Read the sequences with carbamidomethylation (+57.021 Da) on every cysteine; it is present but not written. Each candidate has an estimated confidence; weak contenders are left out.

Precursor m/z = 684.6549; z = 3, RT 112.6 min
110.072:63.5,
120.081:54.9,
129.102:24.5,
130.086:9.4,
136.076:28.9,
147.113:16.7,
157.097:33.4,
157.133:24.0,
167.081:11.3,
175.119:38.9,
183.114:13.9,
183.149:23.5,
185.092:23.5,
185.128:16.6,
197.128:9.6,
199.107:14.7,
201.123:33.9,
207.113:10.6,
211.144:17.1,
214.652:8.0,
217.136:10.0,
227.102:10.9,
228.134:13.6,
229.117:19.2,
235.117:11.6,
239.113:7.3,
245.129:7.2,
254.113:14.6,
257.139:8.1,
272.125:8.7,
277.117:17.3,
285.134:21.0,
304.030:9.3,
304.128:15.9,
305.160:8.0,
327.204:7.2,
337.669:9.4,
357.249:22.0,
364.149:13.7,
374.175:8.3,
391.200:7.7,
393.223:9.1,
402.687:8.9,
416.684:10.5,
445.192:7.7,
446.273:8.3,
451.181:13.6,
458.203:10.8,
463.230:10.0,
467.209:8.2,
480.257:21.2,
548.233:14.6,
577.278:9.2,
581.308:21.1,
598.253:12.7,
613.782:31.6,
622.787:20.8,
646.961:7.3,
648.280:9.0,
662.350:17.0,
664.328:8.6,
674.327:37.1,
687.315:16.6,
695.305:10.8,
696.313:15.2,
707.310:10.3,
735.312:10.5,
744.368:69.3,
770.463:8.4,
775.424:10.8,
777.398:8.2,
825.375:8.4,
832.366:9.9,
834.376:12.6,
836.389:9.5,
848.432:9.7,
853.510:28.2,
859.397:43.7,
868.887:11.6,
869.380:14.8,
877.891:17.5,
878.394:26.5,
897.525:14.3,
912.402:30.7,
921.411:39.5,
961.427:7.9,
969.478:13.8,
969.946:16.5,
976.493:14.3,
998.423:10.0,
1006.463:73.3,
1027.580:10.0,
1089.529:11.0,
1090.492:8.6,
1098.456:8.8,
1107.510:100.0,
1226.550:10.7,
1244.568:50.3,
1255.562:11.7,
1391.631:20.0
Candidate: IPSSFEFHTFDYTSAFR
Estimated confidence: 0.99
Formula: C97H130N22O28 | Calculated monoisotopic mass: 2050.9425 Da | Mass error: +0.2 ppm | Protein: TrkA C-terminal domain protein (HCBAA847_1986, A0AAI8MP63)
Peaks accounted for: 175.119 -> y1 | 393.223 -> y3 | 480.257 -> y4 | 581.308 -> y5 | 744.368 -> y6 | 859.397 -> y7 | 1006.463 -> y8 | 1107.510 -> y9 | 1244.568 -> y10 | 622.787 -> y10^2 | 1391.631 -> y11 | 696.313 -> y11^2 | 834.376 -> y13^2 | 877.891 -> y14^2 | 921.411 -> y15^2 | 969.946 -> y16^2 | 646.961 -> y16^3 | 211.144 -> b2 | 305.160 -> y2-17 | 463.230 -> y4-17 | 1090.492 -> y9-17 | 1226.550 -> y10-18 | 613.782 -> y10-18^2 | 687.315 -> y11-18^2 | 825.375 -> y13-18^2 | 868.887 -> y14-18^2 | 869.380 -> y14-17^2 | 912.402 -> y15-18^2 | 961.427 -> y16-17^2 | 183.149 -> a2 | 157.097 -> int PS-28 | 167.081 -> int PS-18 | 185.092 -> int PS | 239.113 -> int HT | 254.113 -> int PSS-18 | 257.139 -> int FH-28 | 272.125 -> int PSS | 277.117 -> int FE | 285.134 -> int FH | 364.149 -> int SFE | 451.181 -> int SSFE | 548.233 -> int PSSFE | 695.305 -> int PSSFEF | 110.072 -> H immonium | 120.081 -> F immonium | 136.076 -> Y immonium | 878.394 -> y14^2+i

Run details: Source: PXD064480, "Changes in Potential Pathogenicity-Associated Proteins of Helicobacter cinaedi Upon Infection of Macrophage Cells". The biological source of the sample is Helicobacter cinaedi CCUG 18818 = ATCC BAA-847. Bacterial cells lysed in SDS/urea, reduced with DTT, alkylated with iodoacetamide, trypsin digested, StageTip desalted; nanoLC on 50 cm C18 column, Q Exactive HF-X DDA top-15 HCD; Mascot and X! Tandem search. Conditions of this sample: strain: ATCC BAA-847. Cleavage enzyme: trypsin.